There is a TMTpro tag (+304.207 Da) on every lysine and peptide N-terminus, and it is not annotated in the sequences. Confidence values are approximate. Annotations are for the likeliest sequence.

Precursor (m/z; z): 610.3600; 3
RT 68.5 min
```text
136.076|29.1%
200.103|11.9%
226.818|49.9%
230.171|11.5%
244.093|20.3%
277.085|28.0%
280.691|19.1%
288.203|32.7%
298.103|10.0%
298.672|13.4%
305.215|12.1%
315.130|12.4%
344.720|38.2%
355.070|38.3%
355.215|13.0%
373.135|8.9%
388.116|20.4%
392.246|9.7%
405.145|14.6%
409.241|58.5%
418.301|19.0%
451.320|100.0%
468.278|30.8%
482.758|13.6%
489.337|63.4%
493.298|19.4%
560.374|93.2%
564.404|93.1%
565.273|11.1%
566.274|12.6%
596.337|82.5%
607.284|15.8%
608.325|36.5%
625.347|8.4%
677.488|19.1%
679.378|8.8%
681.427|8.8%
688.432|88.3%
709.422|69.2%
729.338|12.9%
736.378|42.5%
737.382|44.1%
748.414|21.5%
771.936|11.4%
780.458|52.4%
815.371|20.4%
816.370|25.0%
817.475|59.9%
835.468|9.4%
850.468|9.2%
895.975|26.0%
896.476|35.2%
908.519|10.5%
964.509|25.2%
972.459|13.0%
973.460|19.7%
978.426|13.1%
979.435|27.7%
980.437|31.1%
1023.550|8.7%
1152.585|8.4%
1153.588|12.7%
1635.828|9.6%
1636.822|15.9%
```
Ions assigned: 451.32 (y1 +K); 564.40 (y2 +I); 677.49 (y3 +I); 468.28 (b1 +Y); 596.34 (b2 +Q); 709.42 (b3 +L); 780.46 (b4 +A); 908.52 (b5 +Q); 1023.55 (b6 +D); 1152.59 (b7 +E); 681.43 (a3); 315.13 (internal AQD); 373.14 (internal QDE); 136.08 (Y immonium); 305.22 (intact tag)
Potential peptides:
- YQLAQDEIIK: very strong, 99%
PTMs: only the fixed ones
Elemental formula: C71[13C]14H139N15[15N]4O24
Theoretical neutral mass: 1828.0591 Da
Intensity explained: 30%
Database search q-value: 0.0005
Source protein: FHA domain-containing protein (Bd0474, Q6MQJ2)
Species: Bdellovibrio bacteriovorus
Neutral mass: 1828.058 Da
Order not fixed by the main ion series: none
Probably mixed in: STDQIYSYFNER [z=3] - 493.30 (b2); 565.27 (y4); 608.33 (b3); 736.38 (b4); 815.37 (y6); 978.43 (y7)

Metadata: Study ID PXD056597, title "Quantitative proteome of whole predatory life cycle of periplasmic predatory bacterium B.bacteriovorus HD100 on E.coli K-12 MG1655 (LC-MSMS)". The material is from Bdellovibrio bacteriovorus HD100. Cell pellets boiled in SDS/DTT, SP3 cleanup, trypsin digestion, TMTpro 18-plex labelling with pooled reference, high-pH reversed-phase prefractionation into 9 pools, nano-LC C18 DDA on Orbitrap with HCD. Conditions of this sample: strain: HD100 and K-12 MG1655; material: cell pellet; genotype: wild type; medium: Ca/HEPES buffer. Digestion: trypsin. Run on Orbitrap Fusion Lumos.